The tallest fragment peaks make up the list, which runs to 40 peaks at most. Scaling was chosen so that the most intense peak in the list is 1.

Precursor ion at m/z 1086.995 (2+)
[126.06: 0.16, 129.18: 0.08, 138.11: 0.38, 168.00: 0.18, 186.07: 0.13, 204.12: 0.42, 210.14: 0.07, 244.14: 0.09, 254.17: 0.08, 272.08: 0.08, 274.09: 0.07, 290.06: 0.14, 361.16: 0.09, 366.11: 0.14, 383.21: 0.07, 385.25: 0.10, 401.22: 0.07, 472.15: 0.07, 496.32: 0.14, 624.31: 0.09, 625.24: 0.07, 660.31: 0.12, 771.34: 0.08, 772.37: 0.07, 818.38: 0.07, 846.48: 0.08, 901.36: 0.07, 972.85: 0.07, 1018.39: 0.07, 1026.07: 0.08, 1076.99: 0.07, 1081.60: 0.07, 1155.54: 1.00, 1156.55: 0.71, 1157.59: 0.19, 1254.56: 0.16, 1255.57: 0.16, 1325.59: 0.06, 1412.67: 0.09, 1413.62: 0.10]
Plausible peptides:
1. GTLQ(deam)C(cam)EASAVPSAEFQWYK (0.98)
Modifications: deamidation on Q4 and carbamidomethylation on C5
Calculated mass: 2171.9834 Da
Cleavages seen: 9 of 18
Source protein: Neurotrimin (NTM, Q9P121)
Location: 239-257
Organism: Homo sapiens
Residues the ladder does not order: G1-L3, C5-A7, P11-E14, W17-K19
Peak labels:
  129.18 y1-H2O
  244.14 a3
  254.17 b3-H2O
  272.08 b3
  383.21 b4-H2O
  401.22 b4
  496.32 y3
  624.31 y4
  771.34 y5
  901.36 b9-H2O
  1018.39 b10
  1155.54 y9
  1156.55 y9 M+1
  1254.56 y10
  1325.59 y11
  1412.67 y12

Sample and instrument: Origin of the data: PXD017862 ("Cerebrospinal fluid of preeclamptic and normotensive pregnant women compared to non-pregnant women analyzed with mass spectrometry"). The biological source of the sample is Homo sapiens. Recorded for this sample: material: cerebrospinal fluid; clinical group: non-pregnant. The protein sample was treated with trypsin for digestion. Which instrument and fragmentation? Orbitrap Fusion Lumos and HCD. Fragment m/z values are accurate only to about 0.5.